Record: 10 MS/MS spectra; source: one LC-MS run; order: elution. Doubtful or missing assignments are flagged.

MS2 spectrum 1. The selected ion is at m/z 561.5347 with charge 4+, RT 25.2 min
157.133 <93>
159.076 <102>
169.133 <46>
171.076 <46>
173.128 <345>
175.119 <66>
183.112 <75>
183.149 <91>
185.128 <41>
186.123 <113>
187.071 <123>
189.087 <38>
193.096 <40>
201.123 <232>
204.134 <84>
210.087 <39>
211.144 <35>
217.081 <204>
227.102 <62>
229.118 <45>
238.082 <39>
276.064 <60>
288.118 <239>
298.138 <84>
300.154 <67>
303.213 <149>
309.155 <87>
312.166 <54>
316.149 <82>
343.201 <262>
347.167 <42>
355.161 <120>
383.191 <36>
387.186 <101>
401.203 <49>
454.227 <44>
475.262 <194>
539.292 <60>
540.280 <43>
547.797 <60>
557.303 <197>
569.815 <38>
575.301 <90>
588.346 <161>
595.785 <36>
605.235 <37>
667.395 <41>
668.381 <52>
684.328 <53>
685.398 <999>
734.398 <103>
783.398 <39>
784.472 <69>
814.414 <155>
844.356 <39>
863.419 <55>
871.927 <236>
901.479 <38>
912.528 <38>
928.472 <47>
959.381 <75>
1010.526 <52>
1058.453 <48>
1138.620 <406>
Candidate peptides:
#1 VTDAIDC(+57.02)GSGKPEQVPLGDRK via the M+1 peak, probability 99%
Fragment annotation: 157.133 -> int(AI-CO), 159.076 -> int(DA-CO), 173.128 -> a2+, 183.112 -> b2-H2O+, 183.149 -> int(PL-CO), 185.128 -> int(AI), 186.123 -> int(GK), 187.071 -> int(DA), 189.087 -> int(TD-CO), 201.123 -> b2+, 211.144 -> int(PL), 217.081 -> int(TD), 227.102 -> int(PE), 229.118 -> int(ID), 276.064 -> int(DC(+57.02)), 288.118 -> int(TDA), 298.138 -> b3-H2O+, 300.154 -> int(DAI), 303.213 -> y2+, 316.149 -> b3+, 343.201 -> y6++, 355.161 -> int(PEQ), 383.191 -> int(PLGD), 387.186 -> b4+, 401.203 -> int(TDAI), 454.227 -> int(PEQV), 475.262 -> y4+, 539.292 -> int(PLGDR), 569.815 -> y10++, 588.346 -> y5+, 685.398 -> y6+, 734.398 -> y14++, 784.472 -> y7+, 814.414 -> y15++, 863.419 -> y16-NH3++, 871.927 -> y16++, 912.528 -> y8+, 928.472 -> y17++, 1138.620 -> y10+

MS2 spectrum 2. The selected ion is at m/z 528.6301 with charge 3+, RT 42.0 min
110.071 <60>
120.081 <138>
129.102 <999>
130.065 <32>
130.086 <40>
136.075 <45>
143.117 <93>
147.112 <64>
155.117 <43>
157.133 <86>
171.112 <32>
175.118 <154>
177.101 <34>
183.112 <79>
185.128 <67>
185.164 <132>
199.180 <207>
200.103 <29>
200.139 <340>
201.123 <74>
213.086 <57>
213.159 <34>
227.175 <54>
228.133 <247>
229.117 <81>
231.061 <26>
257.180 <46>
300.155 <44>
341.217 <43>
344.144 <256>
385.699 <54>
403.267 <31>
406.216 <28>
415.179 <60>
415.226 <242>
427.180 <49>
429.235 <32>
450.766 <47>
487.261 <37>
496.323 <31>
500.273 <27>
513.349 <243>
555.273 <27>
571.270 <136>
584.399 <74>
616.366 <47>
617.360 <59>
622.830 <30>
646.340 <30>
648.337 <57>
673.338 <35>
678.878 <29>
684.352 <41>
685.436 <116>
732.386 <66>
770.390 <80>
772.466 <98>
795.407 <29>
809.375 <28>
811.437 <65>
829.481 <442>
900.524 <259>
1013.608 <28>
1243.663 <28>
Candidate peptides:
#1 (+57.02)-VALDDLAGSTAPLKR, probability 75%
#2 another sequence or form, probability 25%
Fragment annotation: 129.102 -> a1+, 157.133 -> int(AL-CO), 175.118 -> y1+, 185.128 -> int(AL), 200.139 -> a2+, 201.123 -> int(LD-CO), 228.133 -> b2+, 229.117 -> int(LD), 231.061 -> int(DD), 257.180 -> y4++, 300.155 -> int(ALD), 341.217 -> b3+, 344.144 -> int(LDD), 415.179 -> int(ALDD), 415.226 -> y12+++, 450.766 -> y9++, 496.323 -> y4-NH3+, 513.349 -> y4+, 571.270 -> b5+, 678.878 -> y13++, 684.352 -> b6+, 685.436 -> y6+, 772.466 -> y7+, 829.481 -> y8+, 900.524 -> y9+, 1013.608 -> y10+, 1243.663 -> y12+

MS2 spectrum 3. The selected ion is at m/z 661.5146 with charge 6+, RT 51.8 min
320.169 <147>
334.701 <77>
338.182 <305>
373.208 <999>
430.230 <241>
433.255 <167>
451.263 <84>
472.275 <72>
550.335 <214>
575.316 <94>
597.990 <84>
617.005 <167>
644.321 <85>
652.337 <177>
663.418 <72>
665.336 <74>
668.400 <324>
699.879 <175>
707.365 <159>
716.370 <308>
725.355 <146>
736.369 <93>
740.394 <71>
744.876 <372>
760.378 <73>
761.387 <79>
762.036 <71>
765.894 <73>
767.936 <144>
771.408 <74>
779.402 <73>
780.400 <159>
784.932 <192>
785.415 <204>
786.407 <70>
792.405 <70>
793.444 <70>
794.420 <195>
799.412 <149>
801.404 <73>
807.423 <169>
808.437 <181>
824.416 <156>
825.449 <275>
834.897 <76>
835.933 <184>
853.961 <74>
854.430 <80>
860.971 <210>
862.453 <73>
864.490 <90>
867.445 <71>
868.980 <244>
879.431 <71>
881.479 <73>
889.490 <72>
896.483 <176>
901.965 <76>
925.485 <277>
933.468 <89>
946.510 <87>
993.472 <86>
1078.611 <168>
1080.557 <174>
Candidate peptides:
#1 VHTIVISTQH(+57.02)AEDVTNEQIAADLM(+15.99)EHVIKPVVPEK, probability 15%
#2 VHTIVISTQHAED(+57.02)VTNEQIAADLM(+15.99)EHVIKPVVPEK, probability 10%
#3 VHTIVISTQHAE(+57.02)DVTNEQIAADLM(+15.99)EHVIKPVVPEK, probability 10%
#4 another sequence or form, probability 65%
Positional isomers that this scan does not fully resolve.
Fragment annotation, assuming the first: 320.169 -> b3-H2O+, 334.701 -> y6++, 338.182 -> b3+, 373.208 -> y3+, 430.230 -> int(ISTQ), 433.255 -> b4-H2O+, 451.263 -> b4+, 472.275 -> y4+, 550.335 -> b5+, 597.990 -> y16+++, 663.418 -> b6+, 668.400 -> y6+, 736.369 -> b13-NH3++, 744.876 -> b13++, 767.936 -> y13++, 785.415 -> b14-H2O++, 794.420 -> b14++, 825.449 -> y14++, 835.933 -> b15-H2O++, 860.971 -> y15++, 864.490 -> y16-CH4SO++, 896.483 -> y16++, 901.965 -> b16++

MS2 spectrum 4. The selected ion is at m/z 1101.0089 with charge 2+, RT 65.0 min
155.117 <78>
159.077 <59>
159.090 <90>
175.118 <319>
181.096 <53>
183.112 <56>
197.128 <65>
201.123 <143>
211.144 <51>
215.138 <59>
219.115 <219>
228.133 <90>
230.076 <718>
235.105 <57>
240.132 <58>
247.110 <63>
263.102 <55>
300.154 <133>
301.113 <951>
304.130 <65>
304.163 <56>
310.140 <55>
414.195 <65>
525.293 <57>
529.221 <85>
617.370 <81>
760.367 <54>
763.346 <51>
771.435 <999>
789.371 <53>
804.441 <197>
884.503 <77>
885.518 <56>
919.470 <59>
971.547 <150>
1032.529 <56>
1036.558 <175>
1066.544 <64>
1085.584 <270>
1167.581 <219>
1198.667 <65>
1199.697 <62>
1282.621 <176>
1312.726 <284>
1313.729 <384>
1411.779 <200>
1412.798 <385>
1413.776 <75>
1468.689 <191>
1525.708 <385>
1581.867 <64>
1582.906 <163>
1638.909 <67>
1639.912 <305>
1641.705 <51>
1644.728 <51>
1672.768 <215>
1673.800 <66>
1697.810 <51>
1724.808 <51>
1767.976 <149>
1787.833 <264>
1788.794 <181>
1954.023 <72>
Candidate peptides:
#1 NDAIDFGWDTFDE(+57.02)ETKLK, probability 30%
#2 NDAIDFGWDTFDEE(+57.02)TKLK, probability 30%
#3 NDAIDFGWDTFDEETK(+57.02)LK, probability 10%
#4 another sequence or form, probability 30%
Positional isomers that this scan does not fully resolve.
Fragment annotation, assuming the first: 159.090 -> immonium W, 230.076 -> b2+, 300.154 -> int(DAI), 301.113 -> b3+, 414.195 -> b4+, 529.221 -> b5+, 804.441 -> y6+, 919.470 -> y7+, 1066.544 -> y8+, 1167.581 -> y9+, 1282.621 -> y10+, 1468.689 -> y11+, 1525.708 -> y12+, 1672.768 -> y13+

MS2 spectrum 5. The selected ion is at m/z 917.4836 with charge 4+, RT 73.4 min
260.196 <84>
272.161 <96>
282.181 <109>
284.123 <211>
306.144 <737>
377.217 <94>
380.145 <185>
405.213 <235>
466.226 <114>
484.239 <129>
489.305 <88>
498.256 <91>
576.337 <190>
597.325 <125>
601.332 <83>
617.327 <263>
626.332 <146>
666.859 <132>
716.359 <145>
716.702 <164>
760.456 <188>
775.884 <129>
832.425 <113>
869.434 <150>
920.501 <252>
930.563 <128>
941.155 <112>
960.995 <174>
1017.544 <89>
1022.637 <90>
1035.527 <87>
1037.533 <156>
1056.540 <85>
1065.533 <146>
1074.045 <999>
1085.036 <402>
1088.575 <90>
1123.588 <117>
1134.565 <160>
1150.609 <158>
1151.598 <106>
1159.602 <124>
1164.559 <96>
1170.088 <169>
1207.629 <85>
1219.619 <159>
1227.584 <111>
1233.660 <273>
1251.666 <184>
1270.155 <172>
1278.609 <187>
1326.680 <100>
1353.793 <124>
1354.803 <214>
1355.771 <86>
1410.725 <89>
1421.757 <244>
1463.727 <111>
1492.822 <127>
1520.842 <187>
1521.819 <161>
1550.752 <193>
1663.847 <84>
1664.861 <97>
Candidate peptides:
#1 SFAVLTLDPALTVAVPEGTVISGKNEDGSTVSGTALK with a sodium ion in place of a proton (+21.982 Da); the site is not settled, probability 90%
Fragment annotation: 260.196 -> y2+, 272.161 -> int(TVA), 282.181 -> int(PAL), 284.123 -> int(PEG), 306.144 -> b3+, 377.217 -> a4+, 405.213 -> b4+, 484.239 -> int(PEGTV), 489.305 -> y5+, 576.337 -> y6+, 597.325 -> int(PEGTVI), 601.332 -> b6-H2O+, 716.359 -> y22+++, 775.884 -> y16++, 832.425 -> y17++, 869.434 -> b8+, 920.501 -> y10+, 960.995 -> y20++, 1035.527 -> y11+, 1037.533 -> b10+, 1065.533 -> y22-NH3++, 1074.045 -> y22++, 1123.588 -> y23++, 1150.609 -> b11+, 1164.559 -> y12+, 1233.660 -> b12-H2O+, 1251.666 -> b12+, 1278.609 -> y13+, 1421.757 -> b14+, 1463.727 -> y15+, 1520.842 -> b15+, 1550.752 -> y16+, 1663.847 -> y17+, 1664.861 -> y17+ isotope

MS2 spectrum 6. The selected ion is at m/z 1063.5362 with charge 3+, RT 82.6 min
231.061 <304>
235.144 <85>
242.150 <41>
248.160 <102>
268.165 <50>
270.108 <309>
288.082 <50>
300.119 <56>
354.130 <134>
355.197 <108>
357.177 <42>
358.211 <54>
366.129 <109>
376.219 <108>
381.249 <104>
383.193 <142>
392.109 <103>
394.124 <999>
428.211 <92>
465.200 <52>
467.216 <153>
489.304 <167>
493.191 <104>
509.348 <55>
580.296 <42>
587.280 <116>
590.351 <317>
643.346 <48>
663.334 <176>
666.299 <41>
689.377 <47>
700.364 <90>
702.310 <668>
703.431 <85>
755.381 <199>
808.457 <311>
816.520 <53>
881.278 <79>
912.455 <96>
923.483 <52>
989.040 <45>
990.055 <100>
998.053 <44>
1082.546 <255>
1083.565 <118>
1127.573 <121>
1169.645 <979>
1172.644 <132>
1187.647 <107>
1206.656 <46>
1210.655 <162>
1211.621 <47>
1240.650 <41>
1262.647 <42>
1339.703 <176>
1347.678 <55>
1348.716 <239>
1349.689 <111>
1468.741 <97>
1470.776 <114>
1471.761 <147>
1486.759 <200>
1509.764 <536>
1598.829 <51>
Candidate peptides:
#1 DDYVPGDLGFDPLGLKPSDP(+15.99)EELITLQTK, probability 35%
#2 another sequence or form, probability 65%
Fragment annotation: 231.061 -> b2+, 242.150 -> int(LQ), 248.160 -> y2+, 268.165 -> int(PLG), 270.108 -> int(PGD), 300.119 -> int(PSD), 358.211 -> y3-H2O+, 366.129 -> a3+, 376.219 -> y3+, 381.249 -> int(PLGL), 383.193 -> int(PGDL), 394.124 -> b3+, 428.211 -> int(KPSD), 465.200 -> a4+, 489.304 -> y4+, 493.191 -> b4+, 509.348 -> int(PLGLK), 587.280 -> int(PGDLGF), 590.351 -> y5+, 703.431 -> y6+, 816.520 -> y7+, 989.040 -> y18-H2O++, 998.053 -> y18++, 1169.645 -> y10-H2O+, 1187.647 -> y10+, 1262.647 -> y23-H2O++, 1339.703 -> y25-H2O++, 1348.716 -> y25++, 1468.741 -> y13-H2O+, 1470.776 -> y27-H2O++, 1486.759 -> y13+

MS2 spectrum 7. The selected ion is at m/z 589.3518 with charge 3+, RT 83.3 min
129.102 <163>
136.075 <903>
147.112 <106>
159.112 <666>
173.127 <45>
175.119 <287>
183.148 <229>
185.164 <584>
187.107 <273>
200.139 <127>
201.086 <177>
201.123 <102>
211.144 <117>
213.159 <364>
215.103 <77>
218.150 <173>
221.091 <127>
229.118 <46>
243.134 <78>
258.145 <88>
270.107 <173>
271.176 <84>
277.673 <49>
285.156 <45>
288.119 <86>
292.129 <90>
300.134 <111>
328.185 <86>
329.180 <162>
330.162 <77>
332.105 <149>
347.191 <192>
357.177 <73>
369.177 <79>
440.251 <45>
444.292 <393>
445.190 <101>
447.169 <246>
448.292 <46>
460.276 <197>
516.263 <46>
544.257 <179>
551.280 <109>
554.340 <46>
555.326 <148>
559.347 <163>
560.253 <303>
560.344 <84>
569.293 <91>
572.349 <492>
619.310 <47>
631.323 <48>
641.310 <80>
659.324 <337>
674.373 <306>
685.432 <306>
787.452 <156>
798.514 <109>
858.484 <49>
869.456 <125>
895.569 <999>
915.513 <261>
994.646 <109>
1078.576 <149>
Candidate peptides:
#1 IVPW(+15.99)M(+15.99)IVPLIQGVLR, probability 55%
#2 IVP(+15.99)WM(+15.99)IVPLIQGVLR, probability 15%
#3 another sequence or form, probability 30%
Positional isomers that this scan does not fully resolve.
Fragment annotation, assuming the first: 175.119 -> y1+, 185.164 -> a2+, 213.159 -> b2+, 271.176 -> y2-NH3+, 285.156 -> int(QGV), 444.292 -> y4+, 447.169 -> int(PW(+15.99)M(+15.99)), 448.292 -> y8++, 555.326 -> y5-NH3+, 560.253 -> int(PW(+15.99)M(+15.99)I), 572.349 -> y5+, 631.323 -> a5+, 641.310 -> b5-H2O+, 659.324 -> b5+, 685.432 -> y6+, 798.514 -> y7+, 895.569 -> y8+, 994.646 -> y9+

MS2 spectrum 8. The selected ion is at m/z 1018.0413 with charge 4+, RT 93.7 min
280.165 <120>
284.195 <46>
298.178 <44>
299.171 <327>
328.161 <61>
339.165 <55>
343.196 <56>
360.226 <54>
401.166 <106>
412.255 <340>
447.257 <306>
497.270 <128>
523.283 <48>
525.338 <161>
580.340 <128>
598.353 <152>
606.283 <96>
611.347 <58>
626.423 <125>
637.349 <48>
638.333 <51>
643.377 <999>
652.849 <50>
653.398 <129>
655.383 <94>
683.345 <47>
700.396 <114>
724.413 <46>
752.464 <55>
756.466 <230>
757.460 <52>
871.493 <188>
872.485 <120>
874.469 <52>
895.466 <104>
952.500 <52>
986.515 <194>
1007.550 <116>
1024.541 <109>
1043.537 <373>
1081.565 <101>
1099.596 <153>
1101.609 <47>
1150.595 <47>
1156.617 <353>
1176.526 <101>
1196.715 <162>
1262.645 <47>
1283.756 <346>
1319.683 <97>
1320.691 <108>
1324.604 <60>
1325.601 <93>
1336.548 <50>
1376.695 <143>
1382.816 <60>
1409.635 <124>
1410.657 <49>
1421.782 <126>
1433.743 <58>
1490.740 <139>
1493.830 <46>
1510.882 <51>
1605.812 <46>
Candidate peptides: no reliable match

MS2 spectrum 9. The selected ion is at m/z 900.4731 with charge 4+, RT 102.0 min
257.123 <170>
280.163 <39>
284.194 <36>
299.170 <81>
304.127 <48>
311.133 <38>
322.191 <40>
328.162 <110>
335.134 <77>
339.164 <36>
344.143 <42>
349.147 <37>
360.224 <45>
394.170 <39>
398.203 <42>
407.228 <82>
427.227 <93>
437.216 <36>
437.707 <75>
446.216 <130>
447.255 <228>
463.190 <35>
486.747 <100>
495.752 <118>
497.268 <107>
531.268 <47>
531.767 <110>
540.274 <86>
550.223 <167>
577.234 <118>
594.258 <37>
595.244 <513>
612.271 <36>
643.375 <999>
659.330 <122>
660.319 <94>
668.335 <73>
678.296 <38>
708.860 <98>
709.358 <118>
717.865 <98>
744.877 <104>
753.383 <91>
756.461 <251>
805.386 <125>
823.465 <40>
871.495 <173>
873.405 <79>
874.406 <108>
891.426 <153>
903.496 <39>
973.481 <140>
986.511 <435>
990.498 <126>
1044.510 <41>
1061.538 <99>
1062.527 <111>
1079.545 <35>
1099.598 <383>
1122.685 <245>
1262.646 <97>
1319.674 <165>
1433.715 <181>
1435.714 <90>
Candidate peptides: none found

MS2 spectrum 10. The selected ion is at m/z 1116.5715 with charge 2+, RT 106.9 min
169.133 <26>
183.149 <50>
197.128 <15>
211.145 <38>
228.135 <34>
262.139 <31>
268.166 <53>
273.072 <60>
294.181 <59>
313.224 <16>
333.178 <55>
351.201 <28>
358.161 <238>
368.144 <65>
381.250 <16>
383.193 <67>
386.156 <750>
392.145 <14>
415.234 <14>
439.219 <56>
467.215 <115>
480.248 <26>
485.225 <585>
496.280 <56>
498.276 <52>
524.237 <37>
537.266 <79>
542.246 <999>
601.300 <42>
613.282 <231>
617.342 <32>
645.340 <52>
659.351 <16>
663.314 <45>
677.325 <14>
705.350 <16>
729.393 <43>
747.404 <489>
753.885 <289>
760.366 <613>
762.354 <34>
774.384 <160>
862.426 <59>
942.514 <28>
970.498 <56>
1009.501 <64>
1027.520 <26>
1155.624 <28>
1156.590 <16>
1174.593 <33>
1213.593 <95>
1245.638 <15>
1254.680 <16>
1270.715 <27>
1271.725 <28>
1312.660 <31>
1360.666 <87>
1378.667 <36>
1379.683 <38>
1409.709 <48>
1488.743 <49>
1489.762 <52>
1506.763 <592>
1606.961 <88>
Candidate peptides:
#1 (+27.99)-EDLVGAIPPVGFFDPLGFADK, probability 90%
Fragment annotation: 169.133 -> int(PV-CO), 183.149 -> int(IP-CO), 197.128 -> int(PV), 211.145 -> int(IP), 228.135 -> int(VGA), 262.139 -> y2+, 268.166 -> int(PLG), 273.072 -> b2+, 294.181 -> int(PPV), 333.178 -> y3+, 351.201 -> int(PPVG), 358.161 -> a3+, 368.144 -> b3-H2O+, 383.193 -> int(DPLG), 386.156 -> b3+, 415.234 -> int(PLGF), 467.215 -> b4-H2O+, 480.248 -> y4+, 485.225 -> b4+, 524.237 -> b5-H2O+, 537.266 -> y5+, 542.246 -> b5+, 601.300 -> int(PLGFAD), 613.282 -> b6+, 645.340 -> int(PPVGFF), 663.314 -> int(PVGFFD), 729.393 -> y7-H2O+, 747.404 -> y7+, 753.885 -> y14++, 862.426 -> y8+, 1009.501 -> y9+, 1213.593 -> y11+, 1312.660 -> y12+, 1409.709 -> y13+, 1488.743 -> y14-H2O+, 1506.763 -> y14+

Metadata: The sample material stems from Phaeodactylum tricornutum. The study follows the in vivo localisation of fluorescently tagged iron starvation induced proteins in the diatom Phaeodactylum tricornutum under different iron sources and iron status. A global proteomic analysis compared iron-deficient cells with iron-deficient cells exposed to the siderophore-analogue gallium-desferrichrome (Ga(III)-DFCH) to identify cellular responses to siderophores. Sample conditions: material: cells. Proteins were subjected to digestion with trypsin. Run on Q Exactive Plus.